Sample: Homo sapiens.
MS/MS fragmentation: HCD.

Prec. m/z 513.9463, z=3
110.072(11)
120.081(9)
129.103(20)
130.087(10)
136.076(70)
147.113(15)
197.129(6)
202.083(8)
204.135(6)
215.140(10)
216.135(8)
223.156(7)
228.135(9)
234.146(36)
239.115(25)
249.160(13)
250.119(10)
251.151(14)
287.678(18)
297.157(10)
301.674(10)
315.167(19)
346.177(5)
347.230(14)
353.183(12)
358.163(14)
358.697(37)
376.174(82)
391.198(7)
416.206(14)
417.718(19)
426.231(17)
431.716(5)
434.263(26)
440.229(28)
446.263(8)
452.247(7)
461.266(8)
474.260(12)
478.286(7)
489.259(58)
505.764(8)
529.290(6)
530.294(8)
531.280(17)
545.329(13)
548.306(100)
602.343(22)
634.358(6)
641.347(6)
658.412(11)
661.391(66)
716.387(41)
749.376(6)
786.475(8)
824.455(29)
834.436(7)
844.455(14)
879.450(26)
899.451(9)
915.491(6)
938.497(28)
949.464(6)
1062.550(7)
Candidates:
1. THHILNYLNSLSK [confident, 99%]
PTMs: none; Elemental formula: C69H110N20O20; Monoisotopic mass: 1538.8205 Da; Mass error: -2.2 ppm; Bond coverage: 11 of 12; Taxon: Homo sapiens; Precursor neutral mass: 1538.817 Da; Order not fixed by the main ion series: T1-H2
Peaks accounted for:
- y1, 147.113
- y2, 234.146
- y3, 347.230
- y4, 434.263
- y5, 548.306
- y6, 661.391
- y7, 824.455
- y8, 938.497
- b2, 239.115
- b3, 376.174
- b4, 489.259
- b5, 602.343
- b5 2+, 301.674
- b6, 716.387
- b6 2+, 358.697
- b7, 879.450
- b7 2+, 440.229
- y1-H2O, 129.103
- y1-NH3, 130.087
- y2-H2O, 216.135
- y5-H2O, 530.294
- y5-NH3, 531.280
- b3-H2O, 358.163
- b7-NH3 2+, 431.716
- a4, 461.266
- int. NS, 202.083
- int. HI-CO, 223.156
- int. LN, 228.135
- int. HI, 251.151
- int. LNS-H2O, 297.157
- int. LNS, 315.167
- int. LNY, 391.198
- immonium H, 110.072
- immonium Y, 136.076